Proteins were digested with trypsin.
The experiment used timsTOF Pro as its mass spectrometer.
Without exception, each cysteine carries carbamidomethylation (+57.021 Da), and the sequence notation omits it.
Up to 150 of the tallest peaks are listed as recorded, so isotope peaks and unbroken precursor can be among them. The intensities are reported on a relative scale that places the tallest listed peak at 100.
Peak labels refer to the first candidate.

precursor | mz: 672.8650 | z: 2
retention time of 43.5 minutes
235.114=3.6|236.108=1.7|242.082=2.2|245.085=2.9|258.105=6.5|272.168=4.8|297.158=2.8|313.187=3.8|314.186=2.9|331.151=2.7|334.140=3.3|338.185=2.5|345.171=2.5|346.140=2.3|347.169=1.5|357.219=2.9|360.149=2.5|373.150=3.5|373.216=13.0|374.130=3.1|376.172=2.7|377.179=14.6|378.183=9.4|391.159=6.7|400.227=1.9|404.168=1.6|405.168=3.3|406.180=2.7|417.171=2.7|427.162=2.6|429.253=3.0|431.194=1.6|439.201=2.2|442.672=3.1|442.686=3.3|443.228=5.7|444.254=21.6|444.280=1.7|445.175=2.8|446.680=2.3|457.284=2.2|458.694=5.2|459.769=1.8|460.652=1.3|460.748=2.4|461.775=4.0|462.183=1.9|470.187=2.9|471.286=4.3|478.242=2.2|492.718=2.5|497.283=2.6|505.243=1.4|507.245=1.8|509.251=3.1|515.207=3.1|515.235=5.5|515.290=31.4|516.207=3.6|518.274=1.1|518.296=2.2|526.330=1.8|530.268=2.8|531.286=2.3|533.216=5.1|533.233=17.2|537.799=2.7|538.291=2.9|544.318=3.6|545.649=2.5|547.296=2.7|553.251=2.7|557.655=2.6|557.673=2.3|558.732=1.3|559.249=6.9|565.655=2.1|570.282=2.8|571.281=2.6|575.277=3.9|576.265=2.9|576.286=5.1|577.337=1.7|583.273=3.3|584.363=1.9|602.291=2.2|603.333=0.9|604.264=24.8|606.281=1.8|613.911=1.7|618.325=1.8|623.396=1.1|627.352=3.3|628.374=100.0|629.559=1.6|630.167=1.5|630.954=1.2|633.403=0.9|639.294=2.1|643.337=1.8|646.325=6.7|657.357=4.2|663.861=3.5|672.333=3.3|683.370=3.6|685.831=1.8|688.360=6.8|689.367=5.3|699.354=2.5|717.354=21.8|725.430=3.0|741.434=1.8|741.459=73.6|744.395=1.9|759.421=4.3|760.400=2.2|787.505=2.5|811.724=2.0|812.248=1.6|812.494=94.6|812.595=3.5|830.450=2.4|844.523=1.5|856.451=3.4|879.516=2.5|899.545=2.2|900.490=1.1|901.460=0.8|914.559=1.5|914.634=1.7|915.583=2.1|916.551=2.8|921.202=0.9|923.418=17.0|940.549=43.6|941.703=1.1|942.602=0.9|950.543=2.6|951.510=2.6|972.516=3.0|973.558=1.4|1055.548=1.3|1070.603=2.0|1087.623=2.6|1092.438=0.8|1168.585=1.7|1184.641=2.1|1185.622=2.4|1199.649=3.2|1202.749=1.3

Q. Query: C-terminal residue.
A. Arginine, symbol R.

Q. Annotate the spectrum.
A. 628.374 (y6); 812.494 (y8); 741.459 (y7); 940.549 (y9); 515.290 (y5); 604.264 (b6); 717.354 (b7); 444.254 (y4); 533.233 (b5); 377.179 (a4); 373.216 (y3); 391.159 (internal DFQ); 258.105 (b3); 272.168 (y2); 461.775 (y9-H2O++); 313.187 (internal QAI); 516.207 (b5-NH3); 544.318 (y10++); 663.861 (parent-H2O++); 334.140 (internal ADF); 405.168 (b4); 972.516 (b10); 497.283 (y5-H2O); 1087.623 (y10); 699.354 (b7-H2O); 830.450 (b8); 1185.622 (y11-NH3); 1184.641 (y11-H2O); 1070.603 (y10-NH3); 347.169 (internal FQA); 1055.548 (b11-H2O); 901.460 (b9)

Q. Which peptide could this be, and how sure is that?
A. AADFQAILAATPR
Confidence in the match: 99%

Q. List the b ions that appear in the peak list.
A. b3, b4, b5, b6, b7, b8, b9 and b10.

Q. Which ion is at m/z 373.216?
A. The m/z 373.216 peak is y3, meaning the last 3 residues (TPR), charge 1+.

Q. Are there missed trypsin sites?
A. There are none.

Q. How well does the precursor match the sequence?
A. The theoretical value, m/z 672.8672, yields a relative error of -3.2 ppm.